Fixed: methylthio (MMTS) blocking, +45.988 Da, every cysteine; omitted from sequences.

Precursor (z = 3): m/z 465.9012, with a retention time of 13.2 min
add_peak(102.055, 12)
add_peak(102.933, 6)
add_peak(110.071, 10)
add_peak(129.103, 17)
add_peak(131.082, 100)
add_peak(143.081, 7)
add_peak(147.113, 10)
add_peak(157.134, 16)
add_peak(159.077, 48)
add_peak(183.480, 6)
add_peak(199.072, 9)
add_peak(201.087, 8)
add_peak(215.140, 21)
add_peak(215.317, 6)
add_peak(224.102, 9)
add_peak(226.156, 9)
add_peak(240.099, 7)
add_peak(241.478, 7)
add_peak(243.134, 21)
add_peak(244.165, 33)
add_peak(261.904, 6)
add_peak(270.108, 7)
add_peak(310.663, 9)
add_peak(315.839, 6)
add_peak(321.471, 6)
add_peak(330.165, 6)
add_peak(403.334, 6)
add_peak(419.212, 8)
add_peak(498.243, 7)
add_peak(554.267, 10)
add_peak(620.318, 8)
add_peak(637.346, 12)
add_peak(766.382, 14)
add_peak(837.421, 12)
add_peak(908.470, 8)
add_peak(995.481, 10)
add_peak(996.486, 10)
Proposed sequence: SAIESAAEQQHPK [almost certain]
Mods: none; Calculated monoisotopic mass: 1394.6790 Da; Precursor mass error: +2.0 ppm; Backbone bonds with an ion: 8 of 12; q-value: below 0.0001; Taxon: Diaphorina citri; Measured neutral mass: 1394.682 Da
Labelled peaks:
  147.113 y1
  244.165 y2
  637.346 y5
  766.382 y6
  837.421 y7
  419.212 y7^2+
  908.470 y8
  995.481 y9
  498.243 y9^2+
  159.077 b2
  129.103 y1-18
  226.156 y2-18
  620.318 y5-17
  310.663 y5-17^2+
  554.267 y10-17^2+
  131.082 a2
  143.081 AA internal
  201.087 AE internal
  215.140 IE-28 internal
  243.134 IE internal
  330.165 IES internal
  102.055 imm E
  110.071 imm H
  996.486 y9 13C

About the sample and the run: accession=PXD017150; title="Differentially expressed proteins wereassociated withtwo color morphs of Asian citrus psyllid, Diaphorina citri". The sample originates from Diaphorina citri. Digestion protease: trypsin. Mass spectrometer used: Q Exactive.